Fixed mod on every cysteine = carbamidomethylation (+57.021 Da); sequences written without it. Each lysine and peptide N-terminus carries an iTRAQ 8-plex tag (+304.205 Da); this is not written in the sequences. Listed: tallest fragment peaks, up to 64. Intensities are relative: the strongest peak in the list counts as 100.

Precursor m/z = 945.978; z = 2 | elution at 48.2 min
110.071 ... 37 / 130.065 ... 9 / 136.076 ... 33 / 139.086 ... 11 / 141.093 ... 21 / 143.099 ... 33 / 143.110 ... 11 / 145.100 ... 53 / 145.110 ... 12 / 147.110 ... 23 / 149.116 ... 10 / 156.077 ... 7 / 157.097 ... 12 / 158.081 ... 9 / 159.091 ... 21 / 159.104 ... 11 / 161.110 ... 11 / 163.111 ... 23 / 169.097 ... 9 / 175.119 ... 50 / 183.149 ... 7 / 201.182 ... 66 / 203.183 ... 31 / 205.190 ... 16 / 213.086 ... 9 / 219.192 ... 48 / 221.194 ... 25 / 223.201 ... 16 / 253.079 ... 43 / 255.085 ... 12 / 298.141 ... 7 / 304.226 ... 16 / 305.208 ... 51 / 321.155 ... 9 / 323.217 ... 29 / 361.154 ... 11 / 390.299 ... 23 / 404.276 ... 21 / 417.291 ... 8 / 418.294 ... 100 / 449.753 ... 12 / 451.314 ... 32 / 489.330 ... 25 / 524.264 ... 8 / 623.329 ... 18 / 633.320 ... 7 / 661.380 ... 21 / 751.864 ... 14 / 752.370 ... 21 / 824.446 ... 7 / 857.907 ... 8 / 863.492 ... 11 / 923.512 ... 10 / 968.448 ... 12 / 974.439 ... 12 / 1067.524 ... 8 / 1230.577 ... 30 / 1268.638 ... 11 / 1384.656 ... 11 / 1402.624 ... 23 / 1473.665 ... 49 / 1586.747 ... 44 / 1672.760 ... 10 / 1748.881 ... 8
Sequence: IAGDYVSEEVWYR (99%)
Modified residues: only the fixed ones
Formula: C80[13C]7H127N20[15N]O26
Matched intensity: 35%
Cleavages seen: 9 of 12
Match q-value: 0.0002
Order taken from the database: G3-D4, S7-E8, W11-Y12
Labelled peaks: imm(Y) at 136.076; imm(W) at 159.091; y1 at 175.119; y2-NH3 at 321.155; a1 at 390.299; b1 at 418.294; b2 at 489.330; y3 at 524.264; y4 at 623.329; b4 at 661.380; y5 at 752.370; b5 at 824.446; b6 at 923.512; y7 at 968.448; y8 at 1067.524; y9 at 1230.577; b9 at 1268.638; y11 at 1402.624; y12 at 1473.665

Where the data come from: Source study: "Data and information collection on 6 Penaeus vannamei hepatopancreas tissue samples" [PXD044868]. The analysed material came from Penaeus vannamei. Sample details: material: hepatopancreas; treatment: white spot syndrome virus infection; time: 12 h post infection. The digestion used trypsin. Tandem mass spectra were obtained on Q Exactive HF.